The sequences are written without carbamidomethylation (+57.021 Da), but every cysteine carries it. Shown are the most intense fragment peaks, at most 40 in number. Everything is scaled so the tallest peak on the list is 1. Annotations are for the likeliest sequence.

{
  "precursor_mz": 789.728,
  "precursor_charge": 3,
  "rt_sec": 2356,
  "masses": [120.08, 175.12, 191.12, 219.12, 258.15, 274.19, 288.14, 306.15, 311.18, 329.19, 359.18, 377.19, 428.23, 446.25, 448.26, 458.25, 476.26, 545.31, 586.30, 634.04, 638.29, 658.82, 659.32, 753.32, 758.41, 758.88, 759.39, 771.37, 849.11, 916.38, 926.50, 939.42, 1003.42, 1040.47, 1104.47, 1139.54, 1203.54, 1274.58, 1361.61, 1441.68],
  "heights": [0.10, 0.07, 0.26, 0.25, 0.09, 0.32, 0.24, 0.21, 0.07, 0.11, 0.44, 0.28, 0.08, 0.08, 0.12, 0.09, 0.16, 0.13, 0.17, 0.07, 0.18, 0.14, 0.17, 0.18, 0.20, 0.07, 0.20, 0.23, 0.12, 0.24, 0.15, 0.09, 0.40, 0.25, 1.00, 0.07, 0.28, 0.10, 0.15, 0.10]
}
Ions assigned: 175.12 [y(1) +R] | 586.30 [y(5)] | 1441.68 [y(13)] | 758.41 [b(7)] | 428.23 [b(8)++ +P] | 926.50 [b(9) +A] | 120.08 [immonium F]
Candidates: {"RFATPANPAPEISENGEPGQER": "probable"}
Chemical formula: C100H155N31O36
Monoisotopic mass: 2366.1251 Da
Explained intensity: 11%
Observed mass: 2366.162 Da
Probably co-isolated: AFSAVTSYDGAM[+15.9949]TDK, 2+, precursor 790.36. Ions: 219.12 [b(2)] | 306.15 [b(3)] | 377.19 [b(4)] | 476.26 [b(5)] | 638.29 [y(6)] | 753.32 [y(7)] | 916.38 [y(8)] | 1003.42 [y(9)] | 1104.47 [y(10)] | 1203.54 [y(11)] | 1274.58 [y(12)] | 1361.61 [y(13)]

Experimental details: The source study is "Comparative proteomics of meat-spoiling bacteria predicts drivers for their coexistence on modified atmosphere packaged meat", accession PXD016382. Experimental condition: material: bacterial cells; medium: meat simulation medium; time: exponential growth phase. Digest: trypsin. These are HCD spectra acquired on Q Exactive HF-X.